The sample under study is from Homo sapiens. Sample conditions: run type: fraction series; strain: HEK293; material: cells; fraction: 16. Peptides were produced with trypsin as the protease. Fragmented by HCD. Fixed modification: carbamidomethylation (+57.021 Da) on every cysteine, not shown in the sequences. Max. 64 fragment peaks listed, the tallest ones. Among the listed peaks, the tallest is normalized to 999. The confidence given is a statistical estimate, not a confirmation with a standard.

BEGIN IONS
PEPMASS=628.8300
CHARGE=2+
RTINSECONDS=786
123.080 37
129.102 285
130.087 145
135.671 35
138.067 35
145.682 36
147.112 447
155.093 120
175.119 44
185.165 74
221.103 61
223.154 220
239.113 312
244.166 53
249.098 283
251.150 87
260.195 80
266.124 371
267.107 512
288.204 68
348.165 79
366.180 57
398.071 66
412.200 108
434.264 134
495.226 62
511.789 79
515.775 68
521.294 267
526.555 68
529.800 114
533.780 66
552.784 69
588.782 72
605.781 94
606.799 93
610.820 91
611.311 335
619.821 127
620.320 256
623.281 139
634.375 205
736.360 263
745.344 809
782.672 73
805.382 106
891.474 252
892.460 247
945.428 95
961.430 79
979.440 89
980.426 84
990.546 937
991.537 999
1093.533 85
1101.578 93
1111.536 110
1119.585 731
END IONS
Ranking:
1) HQ[Deamidated]VEQLSSSLK 95%
Mods: deamidation on Q2 | Formula: C53H89N15O20 | Share of listed intensity explained: 56% | Taxon: Homo sapiens | Measured neutral mass: 1255.645 Da | Order not fixed by the main ion series: none
Explained peaks: 990.546: y9+, 1119.585: y10+, 267.107: b2+, 147.112: y1+, 239.113: a2+, 129.102: y1-H2O+, 249.098: b2-H2O+, 521.294: y5+, 736.360: b6+, 620.320: p-NH3++, 891.474: y8+, 634.375: y6+, 130.087: y1-NH3+, 623.281: b5+, 434.264: y4+, 619.821: p-H2O++, 412.200: b7++, 805.382: b7-H2O+, 1101.578: y10-H2O+, 979.440: b9-H2O+, 1093.533: b10-NH3+, 980.426: b9-NH3+, 260.195: y2+, 348.165: b3-H2O+, 495.226: b4+, 366.180: b3+